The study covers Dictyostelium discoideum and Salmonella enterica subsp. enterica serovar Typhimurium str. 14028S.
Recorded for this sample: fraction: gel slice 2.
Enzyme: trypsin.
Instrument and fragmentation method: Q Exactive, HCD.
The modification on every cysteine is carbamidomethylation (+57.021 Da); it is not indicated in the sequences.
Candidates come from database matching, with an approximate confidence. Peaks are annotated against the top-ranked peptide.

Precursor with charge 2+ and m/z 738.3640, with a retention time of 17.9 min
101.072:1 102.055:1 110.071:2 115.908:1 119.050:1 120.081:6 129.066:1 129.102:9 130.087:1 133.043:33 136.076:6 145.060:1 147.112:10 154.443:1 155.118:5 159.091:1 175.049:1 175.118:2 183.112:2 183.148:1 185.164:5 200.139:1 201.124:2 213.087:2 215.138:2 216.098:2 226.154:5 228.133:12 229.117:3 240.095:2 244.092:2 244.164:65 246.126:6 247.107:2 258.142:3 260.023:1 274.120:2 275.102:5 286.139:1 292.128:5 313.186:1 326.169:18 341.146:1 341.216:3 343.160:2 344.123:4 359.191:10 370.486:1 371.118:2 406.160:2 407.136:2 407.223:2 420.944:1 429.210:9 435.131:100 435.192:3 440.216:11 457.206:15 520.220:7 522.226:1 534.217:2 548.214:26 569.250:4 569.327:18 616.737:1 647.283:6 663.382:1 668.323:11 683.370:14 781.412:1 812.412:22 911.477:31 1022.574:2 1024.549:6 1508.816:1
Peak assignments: 147.11 -> y1, 244.16 -> y2, 359.19 -> y3, 569.33 -> y5, 683.37 -> y6, 812.41 -> y7, 911.48 -> y8, 292.13 -> b2, 129.10 -> y1-H2O, 130.09 -> y1-NH3, 226.15 -> y2-H2O, 274.12 -> b2-H2O, 275.10 -> b2-NH3, 435.13 -> b3-NH3, 548.21 -> b4-NH3, 647.28 -> b5-NH3, 101.07 -> a1, 201.12 -> internal VE-CO, 213.09 -> internal DP, 216.10 -> internal EN-CO, 229.12 -> internal VE, 244.09 -> internal EN, 326.17 -> internal PID, 341.15 -> internal ENP, 343.16 -> internal VEN, 440.22 -> internal VENP, 102.06 -> imm(E), 133.04 -> imm(C(cam)), 136.08 -> imm(Y)
Rank 1: QYCIVENPIDPK
ID confidence: 99%
Theoretical neutral mass: 1474.7126 Da | Backbone bonds with an ion: 8 of 11 | Protein match: Major vault protein beta (mvpB, P54659) | Taxon: Dictyostelium discoideum | Residues the ladder does not order: Q1-Y2, C3-I4, P8-I9